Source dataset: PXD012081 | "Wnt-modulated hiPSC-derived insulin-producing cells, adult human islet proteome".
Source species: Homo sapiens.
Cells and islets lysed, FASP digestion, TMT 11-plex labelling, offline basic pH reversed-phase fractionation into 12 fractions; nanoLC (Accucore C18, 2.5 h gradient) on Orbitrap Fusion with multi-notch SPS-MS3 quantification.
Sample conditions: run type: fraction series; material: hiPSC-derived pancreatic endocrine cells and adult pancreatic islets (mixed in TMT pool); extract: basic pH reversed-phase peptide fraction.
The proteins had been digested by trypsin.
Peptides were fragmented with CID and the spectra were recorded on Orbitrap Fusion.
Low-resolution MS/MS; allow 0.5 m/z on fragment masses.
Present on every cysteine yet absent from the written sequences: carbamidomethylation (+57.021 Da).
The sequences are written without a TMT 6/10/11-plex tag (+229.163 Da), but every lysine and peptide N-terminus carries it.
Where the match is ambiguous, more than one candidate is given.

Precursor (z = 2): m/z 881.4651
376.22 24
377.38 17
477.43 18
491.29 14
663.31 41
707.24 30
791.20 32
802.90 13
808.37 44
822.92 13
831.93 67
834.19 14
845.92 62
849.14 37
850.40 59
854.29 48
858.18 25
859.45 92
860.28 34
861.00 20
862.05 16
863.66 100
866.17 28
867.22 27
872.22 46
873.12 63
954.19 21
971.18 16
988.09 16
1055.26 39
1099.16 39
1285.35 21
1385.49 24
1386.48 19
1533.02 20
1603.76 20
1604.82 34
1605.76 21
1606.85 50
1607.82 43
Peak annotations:
mz,ion
376.22,y1
477.43,y2 or y5(2+)
491.29,b2
663.31,y3
707.24,b4
791.20,y4
808.37,b5
872.22,precursor-18(2+)
873.12,precursor-17(2+)
954.19,y5 or b6-17
971.18,b6
1055.26,y6
1099.16,b7
1285.35,b8
1385.49,y9
Peptide: FNSETYQWTK (confident, 99%)
Mods: only the fixed ones; Molecular formula: C76[13C]8H122N16[15N]2O23; Calculated mass: 1760.9139 Da; Error: +1.0 ppm; Matched intensity: 34%; Backbone bonds with an ion: 8 of 9; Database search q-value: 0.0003; Source protein: Ectoderm-neural cortex protein 1 (ENC1, O14682); Position in protein: 511-520; Precursor neutral mass: 1760.916 Da; Stretches of unproven order: S3-E4